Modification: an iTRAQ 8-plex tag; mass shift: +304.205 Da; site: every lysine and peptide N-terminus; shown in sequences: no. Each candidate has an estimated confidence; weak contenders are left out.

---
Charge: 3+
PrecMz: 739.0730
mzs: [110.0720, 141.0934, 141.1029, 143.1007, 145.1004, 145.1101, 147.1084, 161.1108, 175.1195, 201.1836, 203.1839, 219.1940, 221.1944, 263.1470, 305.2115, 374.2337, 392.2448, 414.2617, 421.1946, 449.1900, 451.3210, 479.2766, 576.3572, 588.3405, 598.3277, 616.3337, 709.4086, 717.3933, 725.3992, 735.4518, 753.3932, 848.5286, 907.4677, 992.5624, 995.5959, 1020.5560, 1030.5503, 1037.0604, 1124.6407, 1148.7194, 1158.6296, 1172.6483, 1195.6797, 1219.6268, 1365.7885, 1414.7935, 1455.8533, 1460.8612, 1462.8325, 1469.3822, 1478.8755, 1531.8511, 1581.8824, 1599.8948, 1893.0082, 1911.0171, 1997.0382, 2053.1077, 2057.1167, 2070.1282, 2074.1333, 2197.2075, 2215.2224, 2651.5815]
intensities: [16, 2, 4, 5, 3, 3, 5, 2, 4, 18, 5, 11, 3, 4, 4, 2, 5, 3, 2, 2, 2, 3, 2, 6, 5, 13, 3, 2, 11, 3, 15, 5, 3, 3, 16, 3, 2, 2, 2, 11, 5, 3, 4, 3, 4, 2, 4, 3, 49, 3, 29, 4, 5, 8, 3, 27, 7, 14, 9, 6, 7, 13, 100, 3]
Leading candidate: SSHHPGIAEFPSRGK
Probability: 99%
Other contenders: n/a
Modified residues: only the fixed ones | Mass error: -6.6 ppm | Explained intensity: 52% | Backbone bonds with an ion: 11 of 14 | Protein: Fibrinogen alpha chain (FGA, P02671) | Position in protein: 561-575 | Species: Homo sapiens | Residues whose order the peaks leave open: P11-G14
Ion assignments: imm(H) (110.0720), cleaved tag (305.2115), b1+ (392.2448), y1+ (451.3210), b2+ (479.2766), a3+ (588.3405), b3+ (616.3337), a4+ (725.3992), b4+ (753.3932), y5+ (848.5286), b6+ (907.4677), a7+ (992.5624), y6+ (995.5959), b7+ (1020.5560), y7+ (1124.6407), y8+ (1195.6797), y10+ (1365.7885), y11+ (1462.8325), y12-H2O+ (1581.8824), y12+ (1599.8948), precursor+ (2215.2224)

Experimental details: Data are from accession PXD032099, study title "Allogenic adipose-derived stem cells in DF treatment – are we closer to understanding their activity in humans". Sample: Homo sapiens. Sample details: material: wound scraping; clinical group: neuropathic diabetic foot ulcer. Proteins were digested with trypsin. Spectra from Q Exactive. These are deconvoluted peaks, so an ion of higher charge, the precursor included, can appear at its 1+ m/z.